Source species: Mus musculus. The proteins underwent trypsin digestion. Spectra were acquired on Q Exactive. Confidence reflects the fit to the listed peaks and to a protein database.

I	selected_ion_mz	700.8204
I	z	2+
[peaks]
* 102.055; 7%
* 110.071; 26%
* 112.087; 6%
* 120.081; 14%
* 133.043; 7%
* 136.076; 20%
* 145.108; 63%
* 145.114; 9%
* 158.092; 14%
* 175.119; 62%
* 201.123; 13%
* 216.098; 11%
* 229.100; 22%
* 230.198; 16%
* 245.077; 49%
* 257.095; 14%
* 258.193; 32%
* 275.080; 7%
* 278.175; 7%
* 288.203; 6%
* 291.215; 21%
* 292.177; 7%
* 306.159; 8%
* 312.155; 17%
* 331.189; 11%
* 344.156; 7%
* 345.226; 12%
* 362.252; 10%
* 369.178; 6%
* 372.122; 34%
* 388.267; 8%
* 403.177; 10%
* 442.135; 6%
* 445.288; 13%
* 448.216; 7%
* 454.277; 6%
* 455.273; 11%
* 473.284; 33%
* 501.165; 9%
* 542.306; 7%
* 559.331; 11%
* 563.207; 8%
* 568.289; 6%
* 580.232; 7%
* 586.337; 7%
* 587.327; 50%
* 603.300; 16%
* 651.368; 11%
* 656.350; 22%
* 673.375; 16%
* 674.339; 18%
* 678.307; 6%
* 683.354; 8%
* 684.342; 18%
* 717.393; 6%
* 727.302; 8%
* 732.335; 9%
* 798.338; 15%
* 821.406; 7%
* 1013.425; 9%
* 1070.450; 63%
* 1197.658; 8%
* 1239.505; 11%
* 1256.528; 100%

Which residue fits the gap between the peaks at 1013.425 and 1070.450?
Taking the difference yields 57.025, in agreement with glycine (G), residue mass 57.021.

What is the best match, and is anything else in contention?
[iTRAQ4plex]-WGSQAFC[Carbamidomethyl]NMR (near certain)

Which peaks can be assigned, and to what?
1070.45 = y(9), 145.11 = tag ion, 175.12 = y(1), 674.34 = b(5), 603.30 = b(4), 798.34 = y(6), 120.08 = Imm-F, 158.09 = y(1)-NH3, 331.19 = b(1), 403.18 = y(3)-NH3, 1013.43 = y(8), 306.16 = y(2), 563.21 = y(4)-NH3, 727.30 = y(5), 133.04 = Imm-C(cam), 821.41 = b(6), 580.23 = y(4), 344.16 = GSQA internal, 112.09 = Imm-R-NH3